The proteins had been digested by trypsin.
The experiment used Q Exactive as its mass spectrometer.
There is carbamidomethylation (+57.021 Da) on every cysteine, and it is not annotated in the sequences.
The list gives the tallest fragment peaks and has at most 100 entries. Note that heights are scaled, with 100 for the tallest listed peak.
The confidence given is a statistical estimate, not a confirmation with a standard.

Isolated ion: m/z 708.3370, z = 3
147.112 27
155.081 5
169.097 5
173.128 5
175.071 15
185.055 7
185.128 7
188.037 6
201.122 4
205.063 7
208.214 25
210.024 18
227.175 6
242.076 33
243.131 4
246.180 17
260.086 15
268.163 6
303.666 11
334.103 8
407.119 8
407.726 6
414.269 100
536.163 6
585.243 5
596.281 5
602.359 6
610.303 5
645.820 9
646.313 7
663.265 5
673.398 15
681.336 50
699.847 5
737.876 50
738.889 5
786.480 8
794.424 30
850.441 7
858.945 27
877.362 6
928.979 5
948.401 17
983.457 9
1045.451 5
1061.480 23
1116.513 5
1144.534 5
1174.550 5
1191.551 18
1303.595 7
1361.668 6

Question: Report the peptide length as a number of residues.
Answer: It contains 19 residues.

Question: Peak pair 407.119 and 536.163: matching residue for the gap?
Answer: For a gap of 129.044, the match is glutamate (E), with residue mass 129.043.

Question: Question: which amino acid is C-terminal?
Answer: K = lysine.

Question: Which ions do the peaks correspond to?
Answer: 147.112 (y1), 246.180 (y2), 414.269 (y4), 407.726 (y7++), 1191.551 (y10), 596.281 (y10++), 645.820 (y11++), 1361.668 (y12), 681.336 (y12++), 737.876 (y13++), 794.424 (y14++), 858.945 (y15++), 260.086 (b3), 407.119 (b4), 536.163 (b5), 1174.550 (y10-NH3), 850.441 (y15-NH3++), 185.055 (b2-H2O), 242.076 (b3-H2O), 175.071 (a2), 169.097 (internal PA), 185.128 (internal LA), 205.063 (internal GM[+15.9949]), 227.175 (internal LL), 243.131 (internal EL), 268.163 (internal PAV), 334.103 (internal GM[+15.9949]E)

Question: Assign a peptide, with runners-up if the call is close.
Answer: DSGM[+15.9949]ELLAVDFDERDPAVK
Confidence: 99%
Competing matches: n/a

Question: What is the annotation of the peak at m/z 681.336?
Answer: m/z 681.336 is y12++: the last 12 residues (AVDFDERDPAVK), charge 2+.

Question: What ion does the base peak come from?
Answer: mz=414.269; ion=y4; description=the last 4 residues (PAVK), charge 1+

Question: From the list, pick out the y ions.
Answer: y1, y2, y4, y7, y10, y11, y12, y13, y14 and y15.

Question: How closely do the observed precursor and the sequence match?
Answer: That is an error of +0.2 ppm, since the calculated m/z is 708.3369.